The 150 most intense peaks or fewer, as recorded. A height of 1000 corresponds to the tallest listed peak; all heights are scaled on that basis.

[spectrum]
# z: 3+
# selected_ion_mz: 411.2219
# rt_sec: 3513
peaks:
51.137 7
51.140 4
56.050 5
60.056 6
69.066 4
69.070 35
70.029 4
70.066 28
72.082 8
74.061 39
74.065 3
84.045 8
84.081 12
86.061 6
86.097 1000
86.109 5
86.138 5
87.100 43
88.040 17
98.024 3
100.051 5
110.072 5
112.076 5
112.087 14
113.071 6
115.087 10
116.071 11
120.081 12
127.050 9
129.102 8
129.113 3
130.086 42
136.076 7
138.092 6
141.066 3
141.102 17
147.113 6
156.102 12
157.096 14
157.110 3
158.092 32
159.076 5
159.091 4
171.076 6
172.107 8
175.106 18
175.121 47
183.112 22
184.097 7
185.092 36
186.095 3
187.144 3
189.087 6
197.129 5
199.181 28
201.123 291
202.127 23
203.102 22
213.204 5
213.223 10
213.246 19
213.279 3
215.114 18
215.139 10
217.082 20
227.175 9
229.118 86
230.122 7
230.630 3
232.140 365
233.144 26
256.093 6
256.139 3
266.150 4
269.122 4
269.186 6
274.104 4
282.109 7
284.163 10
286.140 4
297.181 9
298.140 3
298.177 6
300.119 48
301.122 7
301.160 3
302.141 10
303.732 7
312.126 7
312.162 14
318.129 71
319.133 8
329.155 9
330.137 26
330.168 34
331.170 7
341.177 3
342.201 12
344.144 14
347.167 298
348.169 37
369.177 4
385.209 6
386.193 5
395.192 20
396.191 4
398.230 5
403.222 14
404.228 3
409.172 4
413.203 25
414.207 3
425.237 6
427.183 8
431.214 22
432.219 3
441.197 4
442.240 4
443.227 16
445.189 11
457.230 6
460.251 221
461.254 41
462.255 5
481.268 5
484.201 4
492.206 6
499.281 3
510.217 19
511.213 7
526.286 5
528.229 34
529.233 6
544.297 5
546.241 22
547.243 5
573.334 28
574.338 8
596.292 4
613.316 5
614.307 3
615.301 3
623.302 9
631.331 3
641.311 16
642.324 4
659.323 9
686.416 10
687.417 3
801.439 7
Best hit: DLTTDLLIN(+0.98)GR (0.99)
Modifications: deamidation on N9
Precursor mass error: -1.4 ppm
Share of listed intensity explained: 82%
Bonds covered: 9 of 10
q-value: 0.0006
Organism: Fructobacillus tropaeoli
Observed mass: 1230.644 Da
Stretches of unproven order: D1-L2
Fragment ions: 74.06: immonium T; 86.10: immonium L/I; 87.10: immonium L/I M+1; 88.04: a1; 112.09: immonium R-NH3; 129.11: immonium R; 157.11: y1-H2O; 158.09: y1-NH3; 175.11: int. TT-CO; 175.12: y1; 185.09: int. TT-H2O; 186.10: int. TT-H2O M+1; 187.14: int. LT-CO; 189.09: int. TD-CO; 197.13: int. LT-H2O; 199.18: int. LL-CO; 201.12: a2; 202.13: a2 M+1; 203.10: int. TT; 215.11: y2-NH3; 215.14: int. LT; 217.08: int. TD; 227.18: int. LL; 229.12: b2; 230.12: b2 M+1; 230.63: y4 2+; 232.14: y2; 233.14: y2 M+1; 286.14: int. IN(+0.98)G; 300.12: int. TTD-H2O; 301.12: int. TTD-H2O M+1; 318.13: int. TTD; 319.13: int. TTD M+1; 329.16: y3-H2O; 330.14: y3-NH3; 330.17: b3; 331.17: b3 M+1; 342.20: int. DLL; 347.17: y3; 348.17: y3 M+1; 413.20: b4-H2O; 414.21: b4-H2O M+1; 431.21: b4; 432.22: b4 M+1; 442.24: y4-H2O; 443.23: y4-NH3; 460.25: y4; 461.25: y4 M+1; 462.26: y4 M+2; 528.23: b5-H2O; 529.23: b5-H2O M+1; 546.24: b5; 547.24: b5 M+1; 573.33: y5; 574.34: y5 M+1; 631.33: a6; 641.31: b6-H2O; 659.32: b6; 686.42: y6; 687.42: y6 M+1; 801.44: y7

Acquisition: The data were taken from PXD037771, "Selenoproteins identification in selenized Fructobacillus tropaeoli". Sample species: Fructobacillus tropaeoli. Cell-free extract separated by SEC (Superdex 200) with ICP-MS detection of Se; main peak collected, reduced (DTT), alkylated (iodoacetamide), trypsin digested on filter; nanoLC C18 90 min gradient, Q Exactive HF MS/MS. Sample conditions: strain: CRL 2034; material: cell-free extract; medium: MRSf; time: 24 h growth; extract: size-exclusion chromatography selenium peak fraction, trypsin digest. The protein sample was treated with trypsin for digestion. Spectra from Q Exactive HF, fragmentation method HCD.